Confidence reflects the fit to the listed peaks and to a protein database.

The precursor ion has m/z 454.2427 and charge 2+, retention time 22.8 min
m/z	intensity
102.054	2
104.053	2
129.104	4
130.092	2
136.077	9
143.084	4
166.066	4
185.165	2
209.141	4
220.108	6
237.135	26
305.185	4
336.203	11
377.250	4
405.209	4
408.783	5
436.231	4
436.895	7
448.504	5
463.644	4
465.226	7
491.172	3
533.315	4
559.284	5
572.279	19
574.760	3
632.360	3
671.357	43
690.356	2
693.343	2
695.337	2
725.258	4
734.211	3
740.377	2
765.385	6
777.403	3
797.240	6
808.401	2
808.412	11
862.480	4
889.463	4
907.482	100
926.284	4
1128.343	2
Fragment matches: {"572.279": "y_4", "671.357": "y_5 +V", "808.412": "y_6 +H", "237.135": "b_2 +VH", "336.203": "b_3 +V", "209.141": "a_2", "907.482": "precursor", "136.077": "imm Y"}
Putative IDs:
1. VHVSFYR (90%)
Molecular formula: C43H62N12O10
Error: -0.4 ppm
Share of listed intensity explained: 63%
Measured neutral mass: 906.471 Da

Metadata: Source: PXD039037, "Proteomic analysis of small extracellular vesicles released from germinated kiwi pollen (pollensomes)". The sample is from Actinidia chinensis. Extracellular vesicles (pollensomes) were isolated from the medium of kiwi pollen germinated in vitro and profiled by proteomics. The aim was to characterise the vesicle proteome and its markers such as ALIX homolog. Conditions of this sample: material: extracellular vesicles from pollen; treatment: germinated pollen; medium: germination medium (10% sucrose, boric acid, calcium nitrate). The digestion used trypsin. Tandem mass spectra were obtained on TripleTOF 6600.